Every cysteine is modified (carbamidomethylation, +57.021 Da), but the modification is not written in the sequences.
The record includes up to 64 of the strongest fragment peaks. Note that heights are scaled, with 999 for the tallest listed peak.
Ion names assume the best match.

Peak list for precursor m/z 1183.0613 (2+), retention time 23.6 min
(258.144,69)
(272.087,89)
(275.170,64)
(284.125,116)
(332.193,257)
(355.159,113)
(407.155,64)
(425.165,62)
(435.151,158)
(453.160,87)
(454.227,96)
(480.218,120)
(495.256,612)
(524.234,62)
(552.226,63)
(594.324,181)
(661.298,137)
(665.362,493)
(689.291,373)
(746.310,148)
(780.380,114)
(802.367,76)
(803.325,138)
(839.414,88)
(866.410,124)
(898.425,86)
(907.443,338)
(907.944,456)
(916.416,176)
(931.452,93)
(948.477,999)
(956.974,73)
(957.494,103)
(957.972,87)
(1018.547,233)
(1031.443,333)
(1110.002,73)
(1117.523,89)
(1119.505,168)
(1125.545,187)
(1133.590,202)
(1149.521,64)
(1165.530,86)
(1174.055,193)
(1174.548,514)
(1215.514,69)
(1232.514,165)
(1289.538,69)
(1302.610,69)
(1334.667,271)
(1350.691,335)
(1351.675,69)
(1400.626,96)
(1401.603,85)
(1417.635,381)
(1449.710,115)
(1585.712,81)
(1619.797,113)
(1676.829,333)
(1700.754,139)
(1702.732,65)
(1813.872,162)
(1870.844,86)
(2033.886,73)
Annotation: 275.17 (y(2) +QK), 332.19 (y(3) +G), 495.26 (y(4) +Y), 594.32 (y(5) +V), 665.36 (y(6) +A), 780.38 (y(7) +D), 948.48 (y(9) +PA), 1133.59 (y(11) +GK), 1334.67 (y(13) +SN), 1449.71 (y(14) +D), 1619.80 (y(16) +GL), 1676.83 (y(17) +G), 1813.87 (y(18) +H), 907.44 (y(18)²⁺), 956.97 (y(19)²⁺ +V), 1125.55 (y(22)²⁺ +SSY), 453.16 (b(4)), 552.23 (b(5) +V), 689.29 (b(6) +H), 746.31 (b(7) +G), 803.33 (b(8) +G), 916.42 (b(9) +L), 1031.44 (b(10) +D), 1232.51 (b(12) +SN), 1289.54 (b(13) +G), 1417.64 (b(14) +K), 1585.71 (b(16) +PA), 1700.75 (b(17) +D), 1870.84 (b(19) +AV), 1110.00 (b(22)²⁺ +YGQ), 258.14 (y(2)-NH3), 931.45 (y(9)-NH3), 272.09 (b(3)-H2O), 435.15 (b(4)-H2O), 425.17 (a(4)), 524.23 (a(5)), 661.30 (a(6)), 1174.06 (p-H2O²⁺), 1174.55 (p-NH3²⁺), 284.13 (internal PAD), 355.16 (internal PADA), 454.23 (internal PADAV), 907.94 (y(18)²⁺ 13C)
Candidate: N[Deamidated]SSYVHGGLDSNGKPADAVYGQK, 99%
Elemental formula: C101H153N29O37
Monoisotopic mass: 2364.0982 Da
Precursor mass error: +4.2 ppm
Intensity explained: 80%
Protein: Ras GTPase-activating protein-binding protein 1 (G3BP1, Q13283)
Taxon: Homo sapiens
Observed mass: 2364.108 Da

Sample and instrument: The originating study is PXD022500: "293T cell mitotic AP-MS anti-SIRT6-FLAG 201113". Sample origin: Homo sapiens. Paclitaxel-arrested 293T cells lysed, anti-FLAG immunoprecipitation, SDS-PAGE, in-gel tryptic digestion; nano-LC C18 120 min gradient, Q Exactive HF-X DDA, ion trap CID MS/MS; Sequest HT/Proteome Discoverer and SAINT scoring. Sample conditions: strain: HEK293T; material: cells; treatment: paclitaxel (mitotic arrest); time: mitosis; medium: DMEM with 10% fetal bovine serum; extract: anti-FLAG immunoprecipitation, in-gel digest. Proteolysis was carried out with trypsin. For these spectra the fragmentation method was HCD.